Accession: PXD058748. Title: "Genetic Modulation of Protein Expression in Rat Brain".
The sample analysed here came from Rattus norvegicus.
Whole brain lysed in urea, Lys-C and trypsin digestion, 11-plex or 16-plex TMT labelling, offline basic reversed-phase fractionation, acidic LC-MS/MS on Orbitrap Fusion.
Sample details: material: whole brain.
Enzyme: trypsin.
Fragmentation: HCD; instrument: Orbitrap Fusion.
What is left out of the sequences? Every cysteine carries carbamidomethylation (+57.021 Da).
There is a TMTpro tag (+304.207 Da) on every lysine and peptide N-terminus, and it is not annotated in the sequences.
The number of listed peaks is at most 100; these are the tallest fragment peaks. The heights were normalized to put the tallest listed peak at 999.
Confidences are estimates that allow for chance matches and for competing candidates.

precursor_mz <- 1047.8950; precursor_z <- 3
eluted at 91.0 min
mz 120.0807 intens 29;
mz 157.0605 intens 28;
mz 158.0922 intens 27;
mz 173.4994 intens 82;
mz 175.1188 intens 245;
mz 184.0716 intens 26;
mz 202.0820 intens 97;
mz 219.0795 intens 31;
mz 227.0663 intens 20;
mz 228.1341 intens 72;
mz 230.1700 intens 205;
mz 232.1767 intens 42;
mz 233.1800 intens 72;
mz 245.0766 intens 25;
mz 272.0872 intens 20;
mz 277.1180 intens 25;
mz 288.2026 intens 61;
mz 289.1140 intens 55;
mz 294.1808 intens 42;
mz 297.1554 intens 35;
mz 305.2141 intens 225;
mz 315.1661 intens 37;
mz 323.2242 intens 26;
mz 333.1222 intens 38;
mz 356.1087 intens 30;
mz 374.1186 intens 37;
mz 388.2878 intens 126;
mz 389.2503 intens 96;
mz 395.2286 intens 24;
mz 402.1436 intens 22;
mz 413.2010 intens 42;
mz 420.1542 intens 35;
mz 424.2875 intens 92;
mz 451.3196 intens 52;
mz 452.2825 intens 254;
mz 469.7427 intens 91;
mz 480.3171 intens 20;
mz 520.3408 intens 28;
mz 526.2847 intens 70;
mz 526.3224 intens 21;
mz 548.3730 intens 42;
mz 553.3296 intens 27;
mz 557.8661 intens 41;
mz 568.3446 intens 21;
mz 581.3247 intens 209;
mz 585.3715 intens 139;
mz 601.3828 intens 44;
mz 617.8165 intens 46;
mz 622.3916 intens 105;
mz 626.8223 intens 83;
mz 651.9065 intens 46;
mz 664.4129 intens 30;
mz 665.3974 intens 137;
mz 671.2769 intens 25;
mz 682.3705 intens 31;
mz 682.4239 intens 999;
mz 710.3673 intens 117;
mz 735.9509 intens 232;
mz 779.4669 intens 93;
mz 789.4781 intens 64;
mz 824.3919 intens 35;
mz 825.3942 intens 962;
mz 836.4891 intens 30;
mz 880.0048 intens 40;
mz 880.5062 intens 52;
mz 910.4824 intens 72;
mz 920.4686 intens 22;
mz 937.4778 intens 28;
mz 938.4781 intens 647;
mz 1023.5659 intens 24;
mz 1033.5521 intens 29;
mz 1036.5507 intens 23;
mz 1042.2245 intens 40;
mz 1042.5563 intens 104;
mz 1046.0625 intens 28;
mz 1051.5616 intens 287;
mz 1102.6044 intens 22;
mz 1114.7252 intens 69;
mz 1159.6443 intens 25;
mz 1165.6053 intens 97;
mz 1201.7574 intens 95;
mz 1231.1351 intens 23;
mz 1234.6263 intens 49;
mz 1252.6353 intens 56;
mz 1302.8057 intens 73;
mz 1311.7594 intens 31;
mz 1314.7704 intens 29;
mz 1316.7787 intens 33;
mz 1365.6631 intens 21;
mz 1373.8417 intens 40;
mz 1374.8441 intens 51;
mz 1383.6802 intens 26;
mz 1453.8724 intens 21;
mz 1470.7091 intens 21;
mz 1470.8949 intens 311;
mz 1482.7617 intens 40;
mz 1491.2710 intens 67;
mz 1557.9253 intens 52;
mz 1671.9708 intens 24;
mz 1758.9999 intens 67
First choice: FEEDIINSMSNSPATSKPPVTLR
Estimated confidence: confident, 99%
Alternatives: none in contention
Elemental formula: C125[13C]14H227N31[15N]4O44S; Monoisotopic mass: 3140.6673 Da; Matched intensity: 82%; Backbone bonds with an ion: 21 of 22; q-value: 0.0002; Neutral mass: 3140.663 Da
Peak identities: 120.0807 = imm F, 158.0922 = y1-NH3, 175.1188 = y1, 184.0716 = int(NS-H2O), 202.0820 = int(NS), 219.0795 = int(SM), 227.0663 = int(ED-H2O), 228.1341 = int(IN), 245.0766 = int(ED), 288.2026 = y2, 289.1140 = int(SNS), 294.1808 = int(PPV), 297.1554 = int(INS-H2O), 305.2141 = cleaved tag, 315.1661 = int(INS), 333.1222 = int(NSM), 356.1087 = int(EED-H2O), 374.1186 = int(EED), 389.2503 = y3, 395.2286 = int(PPVT), 420.1542 = int(NSMS), 424.2875 = a1, 452.2825 = b1, 520.3408 = int(SK), 553.3296 = a2, 557.8661 = y7^2, 568.3446 = y5-NH3, 581.3247 = b2, 585.3715 = y5, 601.3828 = y8^2, 651.9065 = y9^2, 664.4129 = y6-H2O, 665.3974 = y6-NH3, 682.3705 = a3, 682.4239 = y6, 710.3673 = b3, 735.9509 = y11^2, 779.4669 = y12^2, 789.4781 = int(PATSK), 825.3942 = b4, 836.4891 = y13^2, 880.0048 = y14^2, 880.5062 = y14^2 iso1, 910.4824 = a5, 920.4686 = b5-H2O, 938.4781 = b5, 1023.5659 = a6, 1033.5521 = b6-H2O, 1042.2245 = p-NH3^3, 1042.5563 = p-NH3^3 iso1, 1046.0625 = y17^2, 1051.5616 = b6, 1102.6044 = y18^2, 1114.7252 = y7, 1165.6053 = b7, 1201.7574 = y8, 1234.6263 = b8-H2O, 1252.6353 = b8, 1302.8057 = y9, 1365.6631 = b9-H2O, 1373.8417 = y10, 1374.8441 = y10 iso1, 1383.6802 = b9, 1453.8724 = y11-NH3, 1470.7091 = b10, 1470.8949 = y11, 1557.9253 = y12, 1671.9708 = y13, 1758.9999 = y14